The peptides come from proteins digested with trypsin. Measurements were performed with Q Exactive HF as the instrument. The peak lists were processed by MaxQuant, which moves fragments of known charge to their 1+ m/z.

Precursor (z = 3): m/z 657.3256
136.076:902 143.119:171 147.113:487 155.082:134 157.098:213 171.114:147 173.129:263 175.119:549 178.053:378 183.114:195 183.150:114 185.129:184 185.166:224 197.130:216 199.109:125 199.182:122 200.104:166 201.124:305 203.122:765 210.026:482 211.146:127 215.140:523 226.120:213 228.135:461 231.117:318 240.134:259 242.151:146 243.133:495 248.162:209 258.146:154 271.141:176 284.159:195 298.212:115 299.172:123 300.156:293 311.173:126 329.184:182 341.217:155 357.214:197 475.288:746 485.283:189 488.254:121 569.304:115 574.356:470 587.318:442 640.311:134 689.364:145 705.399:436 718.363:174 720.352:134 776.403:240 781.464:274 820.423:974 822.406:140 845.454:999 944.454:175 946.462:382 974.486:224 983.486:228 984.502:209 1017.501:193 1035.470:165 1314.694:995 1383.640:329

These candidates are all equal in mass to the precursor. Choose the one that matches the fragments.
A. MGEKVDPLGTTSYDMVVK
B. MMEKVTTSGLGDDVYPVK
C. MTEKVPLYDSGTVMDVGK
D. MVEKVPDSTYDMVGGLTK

(D)

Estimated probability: 99%
Explained peaks: y8 = 820.423, immonium Y = 136.076, a2 = 203.122, y5 = 475.288, y1 = 147.113, y6 = 574.356, internal GGL = 228.135, b5 = 587.318, y7 = 705.399, y13 = 1383.640, b2 = 231.117, y4-NH3²⁺ = 201.124, y9 = 983.486, y2 = 248.162, internal VEK = 357.214, internal GGLT = 329.184, b4 = 488.254, b5-H2O = 569.304